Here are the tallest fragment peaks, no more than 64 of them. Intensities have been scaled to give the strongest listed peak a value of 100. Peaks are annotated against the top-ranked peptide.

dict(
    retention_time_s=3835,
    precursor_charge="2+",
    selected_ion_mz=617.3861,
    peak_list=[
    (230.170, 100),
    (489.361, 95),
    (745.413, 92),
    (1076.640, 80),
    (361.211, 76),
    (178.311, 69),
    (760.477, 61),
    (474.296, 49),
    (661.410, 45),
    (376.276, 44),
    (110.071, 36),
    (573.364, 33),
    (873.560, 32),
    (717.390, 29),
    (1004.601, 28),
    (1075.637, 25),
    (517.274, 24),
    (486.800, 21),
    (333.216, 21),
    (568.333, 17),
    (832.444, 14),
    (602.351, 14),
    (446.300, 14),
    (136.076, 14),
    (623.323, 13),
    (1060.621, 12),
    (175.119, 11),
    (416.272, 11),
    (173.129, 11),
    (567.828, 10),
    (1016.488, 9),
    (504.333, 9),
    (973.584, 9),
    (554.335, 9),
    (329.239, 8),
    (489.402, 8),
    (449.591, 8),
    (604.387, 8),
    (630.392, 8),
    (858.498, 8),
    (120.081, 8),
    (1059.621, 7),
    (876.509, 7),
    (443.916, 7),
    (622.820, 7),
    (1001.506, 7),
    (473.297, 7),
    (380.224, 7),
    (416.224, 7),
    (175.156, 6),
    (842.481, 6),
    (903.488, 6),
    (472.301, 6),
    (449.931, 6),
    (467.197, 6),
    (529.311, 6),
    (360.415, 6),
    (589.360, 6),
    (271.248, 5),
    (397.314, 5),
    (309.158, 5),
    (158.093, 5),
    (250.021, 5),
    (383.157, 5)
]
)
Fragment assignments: 376.276 is y1 | 489.361 is y2 | 604.387 is y3 | 661.410 is y4 | 760.477 is y5 | 873.560 is y6 | 361.211 is b1 | 474.296 is b2 | 573.364 is b3 | 630.392 is b4 | 745.413 is b5 | 858.498 is b6 | 333.216 is a1 | 446.300 is a2 | 230.170 is whole tag
Plausible peptides:
1. [+229.1629]-MIVGDIK[+229.1629] (confidence 99%)
PTMs: a TMT 6/10/11-plex tag on the N-terminus and a TMT 6/10/11-plex tag on K7
Molecular formula: C50[13C]8H102N10[15N]2O14S
Theoretical neutral mass: 1232.7568 Da
Error: +0.7 ppm
Share of listed intensity explained: 51%
Cleavages seen: 6 of 6

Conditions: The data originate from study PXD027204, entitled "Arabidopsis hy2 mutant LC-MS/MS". The origin of the sample is Arabidopsis thaliana. The study asks how the phytochromobilin synthase gene HY2 takes part in the salt stress response of Arabidopsis. Seedlings of wild type (Col-4) and the hy2 mutant were treated with 200 mM NaCl or water (mock) for 5 h. Proteins were compared by TMT6-labelled quantitative proteomics with peptide pre-fractionation. Conditions of this sample: strain: Col-4; material: seedlings; genotype: wild type; medium: half-strength Murashige and Skoog, 1% sucrose, agar; fraction: 5. The proteins had been digested by trypsin. Fragmentation was carried out by HCD, with Orbitrap Fusion Lumos as the instrument.